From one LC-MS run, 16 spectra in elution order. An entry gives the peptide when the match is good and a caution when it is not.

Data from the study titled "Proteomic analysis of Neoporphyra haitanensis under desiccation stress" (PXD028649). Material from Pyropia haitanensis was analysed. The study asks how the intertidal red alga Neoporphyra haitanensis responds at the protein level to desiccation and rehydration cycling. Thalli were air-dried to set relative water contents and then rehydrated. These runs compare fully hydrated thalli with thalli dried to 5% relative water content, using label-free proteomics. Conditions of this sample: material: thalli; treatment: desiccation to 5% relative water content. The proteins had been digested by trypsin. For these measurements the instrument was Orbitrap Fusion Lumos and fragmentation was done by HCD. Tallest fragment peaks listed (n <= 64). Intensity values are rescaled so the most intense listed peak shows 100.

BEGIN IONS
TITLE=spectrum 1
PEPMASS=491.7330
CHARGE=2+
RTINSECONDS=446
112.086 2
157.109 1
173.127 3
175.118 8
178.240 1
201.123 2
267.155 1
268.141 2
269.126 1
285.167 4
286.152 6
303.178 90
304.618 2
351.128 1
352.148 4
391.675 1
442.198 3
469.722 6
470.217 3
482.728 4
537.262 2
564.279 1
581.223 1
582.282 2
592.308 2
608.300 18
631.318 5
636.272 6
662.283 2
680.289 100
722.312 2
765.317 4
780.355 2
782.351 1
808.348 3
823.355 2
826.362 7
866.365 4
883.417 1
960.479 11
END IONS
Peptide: VTEGGVDQR with a sodium ion in place of a proton (+21.982 Da); the site is not settled
ID confidence: 0.90
Annotation:
175.12 y_1
303.18 y_2
631.32 y_6
782.35 y_7
391.68 y_7^2
442.20 y_8^2
201.12 b_2
352.15 b_3
680.29 b_7
808.35 b_8
157.11 y_1-H2O
285.17 y_2-H2O
286.15 y_2-NH3
765.32 y_7-NH3
866.37 y_8-NH3
662.28 b_7-H2O
173.13 a_2
780.36 a_8
482.73 precursor-H2O^2
112.09 imm(R-NH3)

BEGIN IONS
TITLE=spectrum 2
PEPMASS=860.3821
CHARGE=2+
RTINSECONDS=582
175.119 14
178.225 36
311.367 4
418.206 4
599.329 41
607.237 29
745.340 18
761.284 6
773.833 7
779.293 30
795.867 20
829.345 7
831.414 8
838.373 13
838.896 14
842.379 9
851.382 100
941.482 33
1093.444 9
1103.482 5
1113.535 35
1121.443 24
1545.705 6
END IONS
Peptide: unassigned

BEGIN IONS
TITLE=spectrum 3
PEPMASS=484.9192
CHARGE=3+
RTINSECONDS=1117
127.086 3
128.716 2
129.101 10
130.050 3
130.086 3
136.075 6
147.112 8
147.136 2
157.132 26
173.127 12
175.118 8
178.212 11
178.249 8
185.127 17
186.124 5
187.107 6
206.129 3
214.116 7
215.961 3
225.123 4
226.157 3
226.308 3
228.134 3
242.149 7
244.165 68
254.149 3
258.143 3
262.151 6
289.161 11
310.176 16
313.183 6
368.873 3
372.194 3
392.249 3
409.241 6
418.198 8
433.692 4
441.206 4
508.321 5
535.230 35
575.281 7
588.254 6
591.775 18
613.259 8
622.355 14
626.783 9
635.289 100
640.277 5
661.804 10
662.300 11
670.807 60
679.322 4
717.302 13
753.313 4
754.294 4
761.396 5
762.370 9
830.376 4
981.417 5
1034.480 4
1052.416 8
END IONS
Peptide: NKDTEEINVVYK selected as M+1
ID confidence: 0.90
Molecular formula: C63H102N16O23
Annotation:
147.11 y_1
310.18 y_2
409.24 y_3
508.32 y_4
622.36 y_5
588.25 b_5
717.30 b_6
830.38 b_7
129.10 y_1-H2O
130.09 y_1-NH3
441.21 b_4-H2O
136.08 imm(Y)

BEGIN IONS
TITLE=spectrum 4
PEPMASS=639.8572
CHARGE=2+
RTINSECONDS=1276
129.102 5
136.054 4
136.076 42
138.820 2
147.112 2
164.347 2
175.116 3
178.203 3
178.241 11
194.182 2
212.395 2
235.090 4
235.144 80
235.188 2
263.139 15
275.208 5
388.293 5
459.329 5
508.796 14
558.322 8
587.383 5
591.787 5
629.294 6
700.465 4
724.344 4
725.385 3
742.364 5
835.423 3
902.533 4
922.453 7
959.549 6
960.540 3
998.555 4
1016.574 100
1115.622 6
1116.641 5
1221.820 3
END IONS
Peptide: YVGGSDLQALKK
ID confidence: 0.99
Molecular formula: C57H95N15O18
Specificity: one end was not made by the enzyme
Annotation:
147.11 y_1
275.21 y_2
388.29 y_3
459.33 y_4
587.38 y_5
700.47 y_6
902.53 y_8
959.55 y_9
1016.57 y_10
508.80 y_10^2
1115.62 y_11
558.32 y_11^2
263.14 b_2
129.10 y_1-H2O
998.56 y_10-H2O
235.14 a_2
136.08 imm(Y)

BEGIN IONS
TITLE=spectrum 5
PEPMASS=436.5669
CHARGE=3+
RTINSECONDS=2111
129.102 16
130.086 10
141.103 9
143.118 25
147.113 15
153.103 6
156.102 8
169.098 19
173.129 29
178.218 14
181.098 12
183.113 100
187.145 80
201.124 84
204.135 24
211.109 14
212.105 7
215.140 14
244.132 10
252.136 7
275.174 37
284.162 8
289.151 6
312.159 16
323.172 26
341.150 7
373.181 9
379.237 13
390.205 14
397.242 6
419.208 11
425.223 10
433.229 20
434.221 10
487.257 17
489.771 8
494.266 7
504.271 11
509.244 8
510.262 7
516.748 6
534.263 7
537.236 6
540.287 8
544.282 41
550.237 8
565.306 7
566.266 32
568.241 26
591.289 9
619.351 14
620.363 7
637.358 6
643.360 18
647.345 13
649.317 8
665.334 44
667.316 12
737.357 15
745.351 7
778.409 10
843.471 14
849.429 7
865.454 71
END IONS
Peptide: unknown

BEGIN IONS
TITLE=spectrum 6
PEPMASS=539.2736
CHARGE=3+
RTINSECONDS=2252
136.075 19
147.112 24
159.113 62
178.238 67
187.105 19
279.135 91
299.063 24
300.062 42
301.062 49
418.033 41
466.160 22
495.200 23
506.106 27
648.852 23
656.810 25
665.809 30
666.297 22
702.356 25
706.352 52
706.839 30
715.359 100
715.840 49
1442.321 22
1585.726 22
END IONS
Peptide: SVVAELRDEYVIGK with a calcium ion in place of two protons (+37.947 Da) (unlocalised)
ID confidence: 0.40
Annotation:
147.11 y_1
159.11 y_3^2
665.81 y_11^2
715.36 y_12^2
187.11 b_2
706.84 b_12^2
656.81 y_11-H2O^2
706.35 y_12-H2O^2
136.08 imm(Y)

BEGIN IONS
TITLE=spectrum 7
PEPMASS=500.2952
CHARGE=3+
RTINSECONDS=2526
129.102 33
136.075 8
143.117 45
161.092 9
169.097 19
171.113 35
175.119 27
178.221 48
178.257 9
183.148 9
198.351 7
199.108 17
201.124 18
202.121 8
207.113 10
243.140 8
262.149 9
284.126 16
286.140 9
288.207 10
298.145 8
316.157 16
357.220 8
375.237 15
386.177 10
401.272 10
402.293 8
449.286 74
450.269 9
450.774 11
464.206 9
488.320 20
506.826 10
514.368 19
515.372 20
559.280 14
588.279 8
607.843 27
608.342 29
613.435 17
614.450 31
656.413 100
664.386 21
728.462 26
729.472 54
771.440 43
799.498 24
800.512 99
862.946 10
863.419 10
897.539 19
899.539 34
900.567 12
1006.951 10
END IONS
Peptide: GLISDIKDPALLSR selected as M+1
ID confidence: 0.99
Molecular formula: C66H116N18O21
Annotation:
175.12 y_1
262.15 y_2
375.24 y_3
488.32 y_4
656.41 y_6
771.44 y_7
899.54 y_8
450.27 y_8^2
607.84 y_11^2
664.39 y_12^2
171.11 b_2
357.22 y_3-H2O
143.12 a_2
284.13 int(DPA)
450.77 y_8^2 13C
608.34 y_11^2 13C

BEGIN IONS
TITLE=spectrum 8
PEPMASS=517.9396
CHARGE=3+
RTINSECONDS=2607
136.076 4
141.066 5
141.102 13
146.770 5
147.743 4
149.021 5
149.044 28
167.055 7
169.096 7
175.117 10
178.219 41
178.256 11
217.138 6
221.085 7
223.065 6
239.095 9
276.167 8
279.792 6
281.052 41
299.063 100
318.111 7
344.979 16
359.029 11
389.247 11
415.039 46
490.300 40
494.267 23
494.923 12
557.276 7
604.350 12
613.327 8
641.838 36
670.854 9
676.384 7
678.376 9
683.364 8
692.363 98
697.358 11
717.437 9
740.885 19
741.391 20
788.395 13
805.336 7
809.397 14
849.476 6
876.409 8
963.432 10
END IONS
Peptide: APTGLEGLDSVTLTR with a sodium ion in place of a proton (+21.982 Da) (unlocalised)
ID confidence: 0.90
Annotation:
175.12 y_1
276.17 y_2
389.25 y_3
490.30 y_4
613.33 y_11^2
641.84 y_12^2
692.36 y_13^2
740.89 y_14^2
169.10 b_2
876.41 b_9
963.43 b_10
683.36 y_13-H2O^2
141.10 a_2
741.39 y_14^2 13C

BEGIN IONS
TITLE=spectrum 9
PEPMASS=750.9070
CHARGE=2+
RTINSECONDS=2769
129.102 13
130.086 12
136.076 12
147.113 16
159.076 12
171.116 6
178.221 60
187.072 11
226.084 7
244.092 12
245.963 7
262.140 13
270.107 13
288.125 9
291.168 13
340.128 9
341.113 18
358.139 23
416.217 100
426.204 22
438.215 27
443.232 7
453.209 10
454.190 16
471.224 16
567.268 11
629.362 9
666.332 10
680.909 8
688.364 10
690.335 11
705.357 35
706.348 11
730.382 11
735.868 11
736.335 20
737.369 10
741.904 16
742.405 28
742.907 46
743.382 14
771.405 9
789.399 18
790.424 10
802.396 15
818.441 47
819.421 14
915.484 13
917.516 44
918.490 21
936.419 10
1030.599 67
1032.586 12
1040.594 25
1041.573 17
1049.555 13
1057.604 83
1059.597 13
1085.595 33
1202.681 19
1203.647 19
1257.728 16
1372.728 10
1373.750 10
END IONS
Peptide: unassigned

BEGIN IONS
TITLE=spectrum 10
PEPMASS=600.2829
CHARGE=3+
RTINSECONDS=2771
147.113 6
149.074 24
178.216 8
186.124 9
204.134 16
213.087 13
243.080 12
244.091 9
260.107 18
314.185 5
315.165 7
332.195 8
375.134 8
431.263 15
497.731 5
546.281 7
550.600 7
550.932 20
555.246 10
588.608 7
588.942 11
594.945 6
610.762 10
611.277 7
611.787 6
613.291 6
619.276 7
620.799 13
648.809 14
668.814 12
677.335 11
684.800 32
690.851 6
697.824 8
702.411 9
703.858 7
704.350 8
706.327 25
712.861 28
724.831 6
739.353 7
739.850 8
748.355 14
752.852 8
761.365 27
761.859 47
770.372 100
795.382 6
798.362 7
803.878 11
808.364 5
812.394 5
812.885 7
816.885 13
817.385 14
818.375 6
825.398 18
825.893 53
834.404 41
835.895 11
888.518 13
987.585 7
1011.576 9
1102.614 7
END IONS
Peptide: MQDAITSVINAADVQGK, carrying a calcium ion in place of two protons (+37.947 Da) at an undetermined site
ID confidence: 0.90
Annotation:
147.11 y_1
204.13 y_2
332.20 y_3
431.26 y_4
620.80 y_12^2
677.34 y_13^2
712.86 y_14^2
770.37 y_15^2
834.40 y_16^2
260.11 b_2
375.13 b_3
186.12 y_2-H2O
314.19 y_3-H2O
315.17 y_3-NH3
611.79 y_12-H2O^2
668.81 y_13-NH3^2
703.86 y_14-H2O^2
704.35 y_14-NH3^2
761.37 y_15-H2O^2
761.86 y_15-NH3^2
825.40 y_16-H2O^2
825.89 y_16-NH3^2
243.08 b_2-NH3
244.09 int(QD)

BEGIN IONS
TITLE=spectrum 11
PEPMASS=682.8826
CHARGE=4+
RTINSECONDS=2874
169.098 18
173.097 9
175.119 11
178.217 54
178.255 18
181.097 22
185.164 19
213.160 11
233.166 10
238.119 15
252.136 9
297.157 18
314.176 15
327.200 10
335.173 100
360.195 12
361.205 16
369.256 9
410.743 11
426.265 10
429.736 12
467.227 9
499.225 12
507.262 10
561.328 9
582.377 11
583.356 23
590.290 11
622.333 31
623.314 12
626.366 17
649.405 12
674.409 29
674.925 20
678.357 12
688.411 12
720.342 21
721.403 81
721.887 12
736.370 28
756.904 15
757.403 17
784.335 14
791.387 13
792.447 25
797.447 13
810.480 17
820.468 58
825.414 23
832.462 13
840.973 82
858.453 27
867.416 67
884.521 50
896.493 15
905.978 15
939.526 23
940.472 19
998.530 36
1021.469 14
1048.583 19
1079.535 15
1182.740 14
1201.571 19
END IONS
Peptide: HNIGSLVVVEPAASGN[Deamidated]GLKPVGILTER
ID confidence: 0.75
Annotation:
175.12 y_1
688.41 y_6
884.52 y_8
1182.74 y_11
792.45 y_16^2
840.97 y_17^2
622.33 b_6
721.40 b_7
361.21 b_7^2
820.47 b_8
410.74 b_8^2
1048.58 b_10
583.36 y_11-NH3^2
832.46 y_17-NH3^2
896.49 y_18-H2O^2

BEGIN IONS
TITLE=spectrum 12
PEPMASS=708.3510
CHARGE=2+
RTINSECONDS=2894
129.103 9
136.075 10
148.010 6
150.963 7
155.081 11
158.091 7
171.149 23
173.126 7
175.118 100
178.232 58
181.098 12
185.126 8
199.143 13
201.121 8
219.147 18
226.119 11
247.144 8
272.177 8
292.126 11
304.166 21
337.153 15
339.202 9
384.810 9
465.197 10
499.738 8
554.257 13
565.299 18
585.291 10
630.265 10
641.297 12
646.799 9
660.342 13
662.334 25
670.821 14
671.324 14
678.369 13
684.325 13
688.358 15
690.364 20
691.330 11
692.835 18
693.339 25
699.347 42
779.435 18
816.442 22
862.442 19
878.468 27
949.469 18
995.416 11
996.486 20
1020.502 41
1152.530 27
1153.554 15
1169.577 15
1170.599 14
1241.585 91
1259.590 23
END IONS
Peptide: VFGVESLPFQDR with a sodium ion in place of a proton (+21.982 Da) (unlocalised)
ID confidence: 0.90
Annotation:
175.12 y_1
662.33 y_5
862.44 y_7
1169.58 y_10
585.29 y_10^2
247.14 b_2
304.17 b_3
554.26 b_5
641.30 b_6
1241.59 b_11
158.09 y_1-NH3
1152.53 y_10-NH3
219.15 a_2
699.35 precursor-H2O^2

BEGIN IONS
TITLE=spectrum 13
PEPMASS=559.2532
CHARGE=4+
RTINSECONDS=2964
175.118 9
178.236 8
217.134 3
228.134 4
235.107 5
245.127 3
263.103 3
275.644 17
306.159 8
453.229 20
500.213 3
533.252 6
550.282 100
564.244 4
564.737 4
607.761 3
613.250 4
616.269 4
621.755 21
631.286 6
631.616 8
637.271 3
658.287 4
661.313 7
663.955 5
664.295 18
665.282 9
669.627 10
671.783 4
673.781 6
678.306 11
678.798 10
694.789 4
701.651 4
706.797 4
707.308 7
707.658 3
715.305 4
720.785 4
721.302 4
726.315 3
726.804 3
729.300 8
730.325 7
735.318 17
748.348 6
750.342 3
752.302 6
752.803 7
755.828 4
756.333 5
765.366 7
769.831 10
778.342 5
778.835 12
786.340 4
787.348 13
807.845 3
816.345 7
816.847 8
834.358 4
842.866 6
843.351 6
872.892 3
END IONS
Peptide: GGLDFLKDDENINSQPFMR and a calcium ion in place of two protons (+37.947 Da), position not fixed by the fragments
ID confidence: 0.90
Annotation:
175.12 y_1
306.16 y_2
453.23 y_3
550.28 y_4
275.64 y_4^2
765.37 y_6
694.79 y_11^2
752.30 y_12^2
816.35 y_13^2
872.89 y_14^2
631.29 y_15^3
669.63 y_16^3
707.31 y_17^3
726.32 y_18^3
228.13 b_3
500.21 b_9^2
564.74 b_10^2
621.76 b_11^2
678.31 b_12^2
735.32 b_13^2
778.84 b_14^2
842.87 b_15^2
533.25 y_4-NH3
661.31 y_5-NH3
748.35 y_6-NH3
807.85 y_13-NH3^2
613.25 b_11-NH3^2
726.80 b_13-NH3^2
769.83 b_14-H2O^2
834.36 b_15-NH3^2
235.11 int(DF-CO)
263.10 int(DF)
631.62 y_15^3 13C
752.80 y_12^2 13C
816.85 y_13^2 13C

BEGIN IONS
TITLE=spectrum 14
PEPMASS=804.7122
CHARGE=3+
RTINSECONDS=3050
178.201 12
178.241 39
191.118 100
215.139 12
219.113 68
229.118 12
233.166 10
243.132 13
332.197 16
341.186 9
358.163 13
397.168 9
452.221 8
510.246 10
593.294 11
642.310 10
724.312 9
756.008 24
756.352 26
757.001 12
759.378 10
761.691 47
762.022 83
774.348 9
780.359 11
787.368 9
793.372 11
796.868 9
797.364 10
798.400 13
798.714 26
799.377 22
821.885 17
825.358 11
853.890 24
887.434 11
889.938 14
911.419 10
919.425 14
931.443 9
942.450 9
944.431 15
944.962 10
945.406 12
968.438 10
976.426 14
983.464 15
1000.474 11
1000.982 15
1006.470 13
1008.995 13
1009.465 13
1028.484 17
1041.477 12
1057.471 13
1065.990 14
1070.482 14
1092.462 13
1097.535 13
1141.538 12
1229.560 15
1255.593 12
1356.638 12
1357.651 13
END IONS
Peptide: AFLEDGPVYTNISGGPHM[Oxidation]IENL, carrying a sodium ion in place of a proton (+21.982 Da) at an undetermined site
ID confidence: 0.40
Annotation:
983.46 y_9
1070.48 y_10
976.43 y_18^2
219.11 b_2
332.20 b_3
1229.56 b_11
229.12 y_2-NH3
358.16 y_3-NH3
821.89 y_15-H2O^2
191.12 a_2
798.71 precursor-H2O^3

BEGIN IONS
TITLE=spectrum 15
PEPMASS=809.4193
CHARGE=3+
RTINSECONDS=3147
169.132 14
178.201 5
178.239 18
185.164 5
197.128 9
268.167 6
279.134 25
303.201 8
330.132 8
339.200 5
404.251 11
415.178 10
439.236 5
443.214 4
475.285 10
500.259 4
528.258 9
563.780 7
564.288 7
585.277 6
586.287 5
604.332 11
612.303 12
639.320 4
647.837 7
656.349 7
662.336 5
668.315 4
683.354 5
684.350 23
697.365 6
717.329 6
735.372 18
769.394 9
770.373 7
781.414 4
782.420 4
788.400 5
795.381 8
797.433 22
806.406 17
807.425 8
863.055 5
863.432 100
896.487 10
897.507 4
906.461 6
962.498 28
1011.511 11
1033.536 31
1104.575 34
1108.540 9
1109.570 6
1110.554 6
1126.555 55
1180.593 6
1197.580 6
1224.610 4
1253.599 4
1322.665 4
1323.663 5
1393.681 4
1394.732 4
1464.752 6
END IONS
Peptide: GYGHLGVIVDDPVAAVGAM[Oxidation]E[Methyl]AAGVK
ID confidence: 0.85
Molecular formula: C107H172N28O34S
Annotation:
303.20 y_3
735.37 y_7
806.41 y_8
863.43 y_9
962.50 y_10
1033.54 y_11
1104.58 y_12
415.18 b_4
528.26 b_5
585.28 b_6
684.35 b_7
797.43 b_8
896.49 b_9
1011.51 b_10
1126.56 b_11
563.78 b_11^2
612.30 b_12^2
1322.67 b_13
697.37 b_14^2
1464.75 b_15
782.42 b_16^2
788.40 y_8-H2O
1108.54 b_11-H2O
500.26 a_5
656.35 a_7
169.13 int(PV-CO)
197.13 int(PV)
268.17 int(PVA)
330.13 int(VDD)
443.21 int(IVDD)
1323.66 b_13 13C

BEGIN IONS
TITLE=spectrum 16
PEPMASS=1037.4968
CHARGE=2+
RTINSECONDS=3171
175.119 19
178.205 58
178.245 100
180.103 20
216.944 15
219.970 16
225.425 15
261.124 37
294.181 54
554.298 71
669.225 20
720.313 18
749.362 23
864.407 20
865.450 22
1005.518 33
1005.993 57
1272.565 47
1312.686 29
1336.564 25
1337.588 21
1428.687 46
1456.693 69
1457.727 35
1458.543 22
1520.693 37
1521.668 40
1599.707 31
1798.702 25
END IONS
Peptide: LM[Oxidation]TLGDDGPSPVDIAPYFK with a sodium ion in place of a proton (+21.982 Da) (unlocalised)
ID confidence: 0.40
Annotation:
294.18 y_2
554.30 y_4
1599.71 y_15
261.12 b_2
1336.56 b_13
1520.69 b_15
720.31 b_7-CH4SO
1272.57 b_13-CH4SO
1456.69 b_15-CH4SO